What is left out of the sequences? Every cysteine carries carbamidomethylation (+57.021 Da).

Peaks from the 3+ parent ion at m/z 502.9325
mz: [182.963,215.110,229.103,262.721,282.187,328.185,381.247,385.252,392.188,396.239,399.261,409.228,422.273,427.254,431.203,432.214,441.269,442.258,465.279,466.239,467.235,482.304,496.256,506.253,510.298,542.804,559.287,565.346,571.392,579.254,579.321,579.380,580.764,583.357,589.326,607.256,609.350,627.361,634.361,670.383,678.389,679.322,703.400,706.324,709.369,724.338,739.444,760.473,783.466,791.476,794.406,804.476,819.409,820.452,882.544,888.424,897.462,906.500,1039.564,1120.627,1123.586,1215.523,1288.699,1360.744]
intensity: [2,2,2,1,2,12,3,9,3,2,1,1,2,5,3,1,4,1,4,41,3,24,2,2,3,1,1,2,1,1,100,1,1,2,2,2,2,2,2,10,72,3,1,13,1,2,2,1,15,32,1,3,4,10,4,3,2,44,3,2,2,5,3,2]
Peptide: EAWTHVISTPPLR (near certain)
PTMs: none; Molecular formula: C69H107N19O19; Theoretical neutral mass: 1505.7991 Da; Bond coverage: 8 of 12; Source protein: PhoD-like phosphatase metallophosphatase domain-containing protein (PDIGIT_LOCUS3056, A0A9W4U6P3); Organism: Periconia digitata; Observed mass: 1505.776 Da; Order not fixed by the main ion series: E1-W3, P11-R13
Interpreted peaks: 385.252 is y3; 465.279 is y4-NH3; 482.304 is y4; 510.298 is y9²⁺; 565.346 is y5-H2O; 583.357 is y5; 607.256 is b5-H2O; 670.383 is y6; 706.324 is b6-H2O; 724.338 is b6; 783.466 is y7; 819.409 is b7-H2O; 882.544 is y8; 1120.627 is y10; 1288.699 is y11-H2O; 1360.744 is y12-NH3
Probable second peptide in the scan: VDLVIGAYR (2+, m/z 503.29): 328.185 is b3; 427.254 is b4; 466.239 is y4; 579.321 is y5; 678.389 is y6; 791.476 is y7; 906.500 is y8

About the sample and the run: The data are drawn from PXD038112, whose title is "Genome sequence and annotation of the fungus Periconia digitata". In terms of species, the sample is from Periconia digitata. Recorded for this sample: strain: Y3 (CNCM I-4278); material: mycelium. Digestion of the proteins employed trypsin. The experiment used timsTOF Pro as its mass spectrometer.